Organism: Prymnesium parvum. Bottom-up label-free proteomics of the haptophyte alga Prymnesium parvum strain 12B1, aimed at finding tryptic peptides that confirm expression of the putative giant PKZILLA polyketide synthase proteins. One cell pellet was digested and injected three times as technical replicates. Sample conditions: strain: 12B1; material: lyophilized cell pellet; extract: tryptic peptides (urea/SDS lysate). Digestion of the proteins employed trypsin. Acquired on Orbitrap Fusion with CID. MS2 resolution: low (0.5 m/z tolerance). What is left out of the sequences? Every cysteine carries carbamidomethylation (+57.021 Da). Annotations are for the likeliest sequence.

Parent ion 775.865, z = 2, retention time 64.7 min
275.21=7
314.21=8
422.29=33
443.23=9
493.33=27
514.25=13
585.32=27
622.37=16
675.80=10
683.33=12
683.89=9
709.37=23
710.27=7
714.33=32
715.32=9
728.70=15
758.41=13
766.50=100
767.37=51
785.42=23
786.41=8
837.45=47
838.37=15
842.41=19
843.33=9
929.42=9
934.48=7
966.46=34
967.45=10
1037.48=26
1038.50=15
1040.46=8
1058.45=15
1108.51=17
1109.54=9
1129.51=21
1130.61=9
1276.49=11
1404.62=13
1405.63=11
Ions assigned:
- 275.21: y2 +QK
- 422.29: y3 +F
- 493.33: y4 +A
- 622.37: y5 +E
- 709.37: y6 +S
- 766.50: y7 +G
- 837.45: y8 +A
- 966.46: y9 +E
- 1037.48: y10 +A
- 1108.51: y11 +A
- 675.80: y13^2 +LE
- 314.21: b3 +AEL
- 443.23: b4 +E
- 514.25: b5 +A
- 585.32: b6 +A
- 714.33: b7 +E
- 785.42: b8 +A
- 842.41: b9 +G
- 929.42: b10 +S
- 1058.45: b11 +E
- 1129.51: b12 +A
- 1276.49: b13 +F
- 1404.62: b14 +Q
- 1040.46: b11-18
- 710.27: y6 M+1
- 715.32: b7 M+1
- 786.41: b8 M+1
- 838.37: y8 M+1
- 843.33: b9 M+1
- 967.45: y9 M+1
- 1038.50: y10 M+1
- 1109.54: y11 M+1
- 1130.61: b12 M+1
- 1405.63: b14 M+1
Plausible peptides:
#1 AELEAAEAGSEAFQK [confident, 99%]
Modifications: none
Molecular formula: C66H103N17O26
Theoretical neutral mass: 1549.7260 Da
Residues the ladder does not order: A1-E2